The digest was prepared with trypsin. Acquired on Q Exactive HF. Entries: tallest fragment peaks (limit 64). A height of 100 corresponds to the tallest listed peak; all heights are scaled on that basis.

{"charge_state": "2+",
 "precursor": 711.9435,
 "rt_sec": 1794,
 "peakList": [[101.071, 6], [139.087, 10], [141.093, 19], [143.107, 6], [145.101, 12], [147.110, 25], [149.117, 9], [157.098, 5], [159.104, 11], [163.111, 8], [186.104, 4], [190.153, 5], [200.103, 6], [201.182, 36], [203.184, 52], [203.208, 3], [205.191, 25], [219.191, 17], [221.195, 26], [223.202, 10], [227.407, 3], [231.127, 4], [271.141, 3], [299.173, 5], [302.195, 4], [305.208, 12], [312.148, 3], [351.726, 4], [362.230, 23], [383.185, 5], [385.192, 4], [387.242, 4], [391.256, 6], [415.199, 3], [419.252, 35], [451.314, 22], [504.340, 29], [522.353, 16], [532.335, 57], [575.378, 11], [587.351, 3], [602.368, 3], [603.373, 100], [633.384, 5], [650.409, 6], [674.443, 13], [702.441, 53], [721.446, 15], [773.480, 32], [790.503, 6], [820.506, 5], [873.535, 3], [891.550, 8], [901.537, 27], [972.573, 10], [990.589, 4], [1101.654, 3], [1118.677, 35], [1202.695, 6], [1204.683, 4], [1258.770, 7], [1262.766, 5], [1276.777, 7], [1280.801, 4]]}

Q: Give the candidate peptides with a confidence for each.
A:
- [+304.2054]-GGLAVAQAK[+304.2054] [0.99]

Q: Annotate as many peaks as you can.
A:
* 101.07 = imm(Q)
* 200.10 = internal AQ
* 271.14 = internal AQA
* 305.21 = whole tag
* 362.23 = b1
* 391.26 = a2
* 419.25 = b2
* 451.31 = y1
* 504.34 = a3
* 522.35 = y2
* 532.34 = b3
* 575.38 = a4
* 603.37 = b4
* 633.38 = y3-NH3
* 650.41 = y3
* 674.44 = a5
* 702.44 = b5
* 721.45 = y4
* 773.48 = b6
* 820.51 = y5
* 873.54 = a7
* 891.55 = y6
* 901.54 = b7
* 972.57 = b8